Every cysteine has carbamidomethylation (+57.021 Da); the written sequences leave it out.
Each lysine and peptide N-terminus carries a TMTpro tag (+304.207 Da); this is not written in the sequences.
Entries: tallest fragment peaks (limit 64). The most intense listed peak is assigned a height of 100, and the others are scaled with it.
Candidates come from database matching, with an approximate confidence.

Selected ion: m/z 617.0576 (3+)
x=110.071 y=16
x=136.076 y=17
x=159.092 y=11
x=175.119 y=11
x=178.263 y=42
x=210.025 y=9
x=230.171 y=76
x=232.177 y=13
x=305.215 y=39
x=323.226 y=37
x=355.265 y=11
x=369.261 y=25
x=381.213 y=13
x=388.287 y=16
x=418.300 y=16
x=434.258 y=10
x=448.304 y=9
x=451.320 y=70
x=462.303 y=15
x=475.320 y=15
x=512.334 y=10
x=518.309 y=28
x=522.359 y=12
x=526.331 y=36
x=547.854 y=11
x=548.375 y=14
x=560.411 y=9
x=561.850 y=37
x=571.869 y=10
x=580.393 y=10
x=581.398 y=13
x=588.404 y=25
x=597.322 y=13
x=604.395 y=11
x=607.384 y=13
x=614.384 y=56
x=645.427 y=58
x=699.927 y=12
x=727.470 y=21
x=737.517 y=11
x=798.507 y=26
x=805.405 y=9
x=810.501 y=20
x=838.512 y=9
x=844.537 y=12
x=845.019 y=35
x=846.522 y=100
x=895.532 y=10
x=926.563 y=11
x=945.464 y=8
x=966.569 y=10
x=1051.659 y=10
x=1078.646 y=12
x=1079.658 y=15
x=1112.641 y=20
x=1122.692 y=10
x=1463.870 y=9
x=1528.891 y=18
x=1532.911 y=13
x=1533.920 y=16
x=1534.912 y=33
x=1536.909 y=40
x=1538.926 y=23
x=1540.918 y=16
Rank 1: KWQAIYK (0.99)
Molecular formula: C70[13C]21H144N14[15N]6O19; Calculated monoisotopic mass: 1848.1443 Da; Precursor mass error: +3.6 ppm; Protein: Calpain small subunit 1 (Capns1, O88456); Location: 173-179; Organism: Mus musculus; Observed mass: 1848.151 Da; Residues the ladder does not order: none
Ions assigned: 136.08 is imm Y | 159.09 is imm W | 305.22 is whole tag | 369.26 is b1++ | 451.32 is y1 | 462.30 is b2++ | 526.33 is b3++ | 561.85 is b4++ | 614.38 is y2 | 699.93 is b6++ | 727.47 is y3 | 737.52 is b1 | 798.51 is y4 | 926.56 is y5 | 1051.66 is b3 | 1112.64 is y6 | 1122.69 is b4

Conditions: This sample is of Mus musculus origin. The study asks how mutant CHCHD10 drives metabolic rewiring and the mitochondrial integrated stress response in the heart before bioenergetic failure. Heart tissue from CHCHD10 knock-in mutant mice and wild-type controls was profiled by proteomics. Sample details: material: heart. Proteins were proteolysed with trypsin. Precursors were fragmented using HCD; instrument: Orbitrap Fusion Lumos.